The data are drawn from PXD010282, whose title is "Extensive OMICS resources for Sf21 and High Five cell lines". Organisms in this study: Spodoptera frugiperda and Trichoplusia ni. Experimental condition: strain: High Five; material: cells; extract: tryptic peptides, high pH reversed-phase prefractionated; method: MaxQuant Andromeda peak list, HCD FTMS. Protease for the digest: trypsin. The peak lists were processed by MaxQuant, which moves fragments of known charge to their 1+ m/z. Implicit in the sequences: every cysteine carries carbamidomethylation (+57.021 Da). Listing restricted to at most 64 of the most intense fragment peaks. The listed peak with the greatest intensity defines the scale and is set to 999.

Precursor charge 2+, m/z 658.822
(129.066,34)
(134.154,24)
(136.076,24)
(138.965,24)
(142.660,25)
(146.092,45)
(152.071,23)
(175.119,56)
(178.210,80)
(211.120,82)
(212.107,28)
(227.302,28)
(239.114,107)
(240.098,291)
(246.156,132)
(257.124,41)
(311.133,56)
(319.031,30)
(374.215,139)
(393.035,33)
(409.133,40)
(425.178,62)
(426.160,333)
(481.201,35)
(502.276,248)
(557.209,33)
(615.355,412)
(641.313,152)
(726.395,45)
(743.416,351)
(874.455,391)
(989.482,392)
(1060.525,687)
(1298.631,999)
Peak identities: 175.119 y(1) | 239.114 b(2)-H2O | 240.098 b(2)-NH3 | 246.156 y(2) | 257.124 b(2) | 311.133 b(3)-NH3 | 374.215 y(3) | 425.178 b(4)-H2O | 426.160 b(4)-NH3 | 502.276 y(4) | 557.209 b(5)-NH3 | 615.355 y(5) | 726.395 y(6)-NH3 | 743.416 y(6) | 874.455 y(7) | 989.482 y(8) | 1060.525 y(9)
Top candidate: QQADMQLQQAR, very high, 99%
Calculated monoisotopic mass: 1315.6303 Da | Explained intensity: 69% | Bond coverage: 9 of 10 | Protein: Stromal interaction molecule homolog isoform X1 (LOC113499829, A0A7E5W7H6) | Taxon: Trichoplusia ni | Measured neutral mass: 1315.629 Da